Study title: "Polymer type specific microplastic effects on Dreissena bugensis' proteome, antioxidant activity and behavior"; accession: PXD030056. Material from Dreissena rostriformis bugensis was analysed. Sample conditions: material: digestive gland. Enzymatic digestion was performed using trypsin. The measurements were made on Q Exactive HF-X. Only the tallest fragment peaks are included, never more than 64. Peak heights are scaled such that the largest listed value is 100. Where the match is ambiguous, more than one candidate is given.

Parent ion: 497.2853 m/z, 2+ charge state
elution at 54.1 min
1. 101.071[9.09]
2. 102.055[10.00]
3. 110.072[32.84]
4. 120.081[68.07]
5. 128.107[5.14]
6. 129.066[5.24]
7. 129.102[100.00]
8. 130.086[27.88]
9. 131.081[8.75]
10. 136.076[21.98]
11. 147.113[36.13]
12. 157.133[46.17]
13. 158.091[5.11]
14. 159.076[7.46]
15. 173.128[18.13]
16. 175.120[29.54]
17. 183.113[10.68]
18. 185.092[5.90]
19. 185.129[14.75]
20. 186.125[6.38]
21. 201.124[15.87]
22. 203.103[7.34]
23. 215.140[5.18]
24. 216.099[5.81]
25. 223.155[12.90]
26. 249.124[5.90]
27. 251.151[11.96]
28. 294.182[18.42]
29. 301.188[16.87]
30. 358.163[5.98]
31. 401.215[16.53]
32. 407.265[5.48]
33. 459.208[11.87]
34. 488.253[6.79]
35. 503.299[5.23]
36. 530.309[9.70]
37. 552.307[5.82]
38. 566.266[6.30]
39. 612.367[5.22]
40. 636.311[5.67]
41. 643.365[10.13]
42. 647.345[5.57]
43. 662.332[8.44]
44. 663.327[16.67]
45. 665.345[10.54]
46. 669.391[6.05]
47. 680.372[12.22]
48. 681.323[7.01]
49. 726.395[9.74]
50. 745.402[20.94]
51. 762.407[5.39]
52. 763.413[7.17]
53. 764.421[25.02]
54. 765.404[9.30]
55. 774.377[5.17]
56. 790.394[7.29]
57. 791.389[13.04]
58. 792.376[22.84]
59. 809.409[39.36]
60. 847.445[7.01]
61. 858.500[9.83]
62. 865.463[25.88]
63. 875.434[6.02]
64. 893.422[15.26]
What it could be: {"KTVEEIFK": "firm, 99%"}
Mods: none; Formula: C46H76N10O14; Theoretical neutral mass: 992.5542 Da; Precursor mass error: +1.8 ppm; Intensity explained: 37%; Bond coverage: 6 of 7; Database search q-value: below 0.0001; From protein: Vinculin (DPMN_012852, A0A9D4N7T8); Protein positions: 530-537; Order taken from the database: none
Peak assignments: Imm-E 102.055; Imm-F 120.081; y1-H2O 129.102; y1-NH3 130.086; y1 147.113; y2 294.182; internal VEE 358.163; y3 407.265; internal TVEE 459.208; y5-H2O 647.345; y5 665.345; y6 764.421; b7 847.445; y7 865.463